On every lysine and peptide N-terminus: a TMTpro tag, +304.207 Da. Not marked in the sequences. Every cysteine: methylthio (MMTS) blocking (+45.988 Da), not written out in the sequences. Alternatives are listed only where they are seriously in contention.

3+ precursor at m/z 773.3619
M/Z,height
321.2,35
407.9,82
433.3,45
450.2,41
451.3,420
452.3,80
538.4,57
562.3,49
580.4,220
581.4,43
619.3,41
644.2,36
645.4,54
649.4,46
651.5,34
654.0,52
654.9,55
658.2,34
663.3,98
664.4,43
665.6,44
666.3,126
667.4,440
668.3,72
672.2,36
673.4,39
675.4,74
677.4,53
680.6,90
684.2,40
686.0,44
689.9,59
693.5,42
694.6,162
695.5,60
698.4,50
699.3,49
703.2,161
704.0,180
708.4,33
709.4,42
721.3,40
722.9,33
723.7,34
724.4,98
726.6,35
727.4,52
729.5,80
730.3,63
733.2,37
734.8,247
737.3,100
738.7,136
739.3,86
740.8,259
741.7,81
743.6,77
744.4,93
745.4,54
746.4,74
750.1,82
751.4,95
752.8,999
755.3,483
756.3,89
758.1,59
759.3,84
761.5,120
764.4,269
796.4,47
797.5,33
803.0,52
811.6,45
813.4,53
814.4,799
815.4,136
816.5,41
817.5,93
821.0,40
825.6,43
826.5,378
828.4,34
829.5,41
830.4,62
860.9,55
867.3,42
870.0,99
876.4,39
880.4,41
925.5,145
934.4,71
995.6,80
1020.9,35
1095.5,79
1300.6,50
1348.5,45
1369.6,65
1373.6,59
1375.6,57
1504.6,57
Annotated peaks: y1 (451.3) | y2 (580.4) | y3 (667.4) | y4 (814.4) | y4(2+) (407.9) | y13(2+) (828.4) | b3 (663.3) | b10 (1348.5) | b11(2+) (703.2) | b12 (1504.6) | b12(2+) (752.8) | b13(2+) (826.5) | b14(2+) (870.0) | y2-H2O (562.3) | y4-H2O (796.4) | b3-H2O (645.4) | b12-H3PO4(2+) (704.0) | b13-H2O(2+) (817.5) | b14-H3PO4(2+) (821.0) | b15-H2O(2+) (925.5) | b10-H2O(2+) or b10-NH3(2+) (666.3) | parent-H3PO4(3+) (740.8) | y1 13C (452.3) | y2 13C (581.4) | b3 13C (664.4) | y3 13C (668.3) | y4 13C (815.4)
Best match: QTESS[Phospho]SDGGDGVFSEK (0.40); else QTESSS[Phospho]DGGDGVFSEK (0.30); else QTES[Phospho]SSDGGDGVFSEK (0.15); else QT[Phospho]ESSSDGGDGVFSEK (0.10)
Same sequence; the site is what is uncertain.
Protein: Chromodomain-helicase-DNA-binding protein 6 (CHD6, Q8TD26); Protein's organism: Homo sapiens; Precursor neutral mass: 2317.064 Da

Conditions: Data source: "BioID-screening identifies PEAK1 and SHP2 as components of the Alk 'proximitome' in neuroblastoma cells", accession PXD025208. Sample from Homo sapiens. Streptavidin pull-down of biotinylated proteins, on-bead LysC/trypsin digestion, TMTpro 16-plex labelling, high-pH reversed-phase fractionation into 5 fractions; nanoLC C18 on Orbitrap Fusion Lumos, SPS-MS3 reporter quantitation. Experimental condition: strain: neuroblastoma cell line expressing inducible ALK-BirA*; material: cells; extract: streptavidin pull-down of biotinylated proteins. Proteins were digested with trypsin. The fragmentation method was CID, and the measurements were made on Orbitrap Fusion Lumos. Fragment masses are of low resolution, good to about 0.5 m/z.